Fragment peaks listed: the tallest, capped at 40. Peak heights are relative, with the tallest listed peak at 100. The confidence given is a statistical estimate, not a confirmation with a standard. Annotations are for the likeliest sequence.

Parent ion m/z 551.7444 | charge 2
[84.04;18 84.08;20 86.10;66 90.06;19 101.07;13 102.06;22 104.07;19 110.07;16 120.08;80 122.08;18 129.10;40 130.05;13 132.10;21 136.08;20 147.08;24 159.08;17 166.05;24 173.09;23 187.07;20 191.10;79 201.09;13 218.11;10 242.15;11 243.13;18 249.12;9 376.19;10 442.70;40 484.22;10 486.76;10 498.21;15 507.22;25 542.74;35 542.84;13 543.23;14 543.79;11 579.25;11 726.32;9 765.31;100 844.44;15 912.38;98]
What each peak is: 90.06 y1, 191.10 y2, 187.07 b2, 765.31 b7, 912.38 b8, 507.22 b9++, 173.09 y2-H2O, 498.21 b9-H2O++, 159.08 a2, 542.74 p-H2O++, 543.23 p-NH3++, 249.12 internal FT, 84.04 imm. E-H2O, 102.06 imm. E, 120.08 imm. F, 136.08 imm. Y
Candidate: GEYRGSDFTA 0.90
PTMs: none | Chemical formula: C47H67N13O18 | Calculated mass: 1101.4727 Da | Error: +1.4 ppm | Explained intensity: 57% | Bonds covered: 4 of 9 | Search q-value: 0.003 | Species: Homo sapiens | Precursor neutral mass: 1101.474 Da | Order taken from the database: G1-E2, Y3-D7

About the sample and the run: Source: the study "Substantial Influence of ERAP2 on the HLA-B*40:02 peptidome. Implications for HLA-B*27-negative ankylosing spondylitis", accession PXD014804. The biological material was derived from Homo sapiens. Sample details: strain: HMy2.C1R transfected with HLA-B*40:02; material: B lymphoblastoid cells; extract: HLA class I-bound peptides (W6/32 immunoaffinity, acid elution). No protease step here; the peptides were measured undigested. Precursors were fragmented using HCD; instrument: Q Exactive.